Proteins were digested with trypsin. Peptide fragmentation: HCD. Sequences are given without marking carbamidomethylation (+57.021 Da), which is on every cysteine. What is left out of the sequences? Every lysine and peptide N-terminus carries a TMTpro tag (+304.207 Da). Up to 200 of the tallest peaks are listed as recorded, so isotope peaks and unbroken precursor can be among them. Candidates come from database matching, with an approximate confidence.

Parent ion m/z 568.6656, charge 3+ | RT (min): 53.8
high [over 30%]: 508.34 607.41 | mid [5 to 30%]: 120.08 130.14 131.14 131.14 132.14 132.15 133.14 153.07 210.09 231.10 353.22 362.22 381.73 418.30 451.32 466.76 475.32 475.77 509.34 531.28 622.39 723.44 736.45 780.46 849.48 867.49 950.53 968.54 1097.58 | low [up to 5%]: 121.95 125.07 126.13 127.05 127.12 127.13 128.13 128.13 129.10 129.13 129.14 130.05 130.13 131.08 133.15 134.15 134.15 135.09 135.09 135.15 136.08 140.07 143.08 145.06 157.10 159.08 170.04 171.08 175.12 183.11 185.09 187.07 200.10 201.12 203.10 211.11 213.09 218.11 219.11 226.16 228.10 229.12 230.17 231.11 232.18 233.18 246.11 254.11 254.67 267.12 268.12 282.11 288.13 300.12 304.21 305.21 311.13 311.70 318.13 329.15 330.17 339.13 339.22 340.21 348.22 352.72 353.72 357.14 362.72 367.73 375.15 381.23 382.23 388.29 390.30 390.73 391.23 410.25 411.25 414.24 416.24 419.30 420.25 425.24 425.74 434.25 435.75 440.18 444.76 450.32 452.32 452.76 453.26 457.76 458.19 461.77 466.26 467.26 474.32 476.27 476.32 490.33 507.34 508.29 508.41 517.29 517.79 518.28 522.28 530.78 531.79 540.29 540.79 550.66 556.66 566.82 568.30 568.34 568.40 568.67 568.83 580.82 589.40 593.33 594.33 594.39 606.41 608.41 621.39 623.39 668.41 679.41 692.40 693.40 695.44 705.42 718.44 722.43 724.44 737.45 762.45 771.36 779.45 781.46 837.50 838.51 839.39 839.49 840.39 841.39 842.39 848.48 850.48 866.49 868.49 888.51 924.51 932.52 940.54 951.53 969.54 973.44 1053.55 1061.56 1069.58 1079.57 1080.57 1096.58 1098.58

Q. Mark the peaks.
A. 508.34 y2, 607.41 y3, 622.39 b3, 780.46 b5, 1097.58 b8, 723.44 b4, 451.32 y1, 867.49 b6, 132.14 tag reporter, 133.14 tag reporter, 132.15 tag reporter, 849.48 b6-H2O, 950.53 b7-H2O, 736.45 y4, 475.32 b2, 509.34 y2+i, 418.30 b1, 131.14 tag reporter, 120.08 Imm-F, 131.14 tag reporter, 231.10 TE internal, 130.14 tag reporter, 968.54 b7, 1098.58 b8+i, 213.09 TE-H2O internal, 608.41 y3+i, 781.46 b5+i, 129.13 tag reporter, 228.10 TGS-H2O internal, 1079.57 b8-H2O, 254.67 y2^2, 128.13 tag reporter, 130.13 tag reporter, 868.49 b6+i, 135.15 tag reporter, 623.39 b3+i, 951.53 b7-H2O+i, 127.12 tag reporter, 134.15 tag reporter, 724.44 b4+i, 718.44 y4-H2O, 304.21 y3^2, 305.21 tag ion, 850.48 b6-H2O+i, 134.15 tag reporter, 837.50 y5, 594.39 a3, 203.10 TE-CO internal, 129.14 tag reporter, 127.13 tag reporter, 762.45 b5-H2O, 128.13 tag reporter, 839.49 a6, 126.13 tag reporter, 133.15 tag reporter, 201.12 EV-CO internal, 159.08 TG internal, 300.12 STE-H2O internal, 1069.58 a8, 390.30 a1, 969.54 b7+i, 211.11 EV-H2O internal, 705.42 b4-H2O, 568.67 p^3, 127.05 GS-H2O internal, 157.10 VG internal, 737.45 y4+i, 226.16 y1^2, 695.44 a4, 476.32 b2+i, 452.32 y1+i, 246.11 TGS internal, 490.33 y2-H2O, 1080.57 b8-H2O+i, 229.12 EV internal, 589.40 y3-H2O, 375.15 GSTE internal, 145.06 GS internal, 410.25 y5-H2O^2, 940.54 a7, 318.13 STE internal, 330.17 TEV internal, 838.51 y5+i, 419.30 b1+i, 129.10 VG-CO internal, 131.08 TG-CO internal

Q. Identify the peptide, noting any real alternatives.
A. IGFTGSTEVGK
Posterior probability: 0.99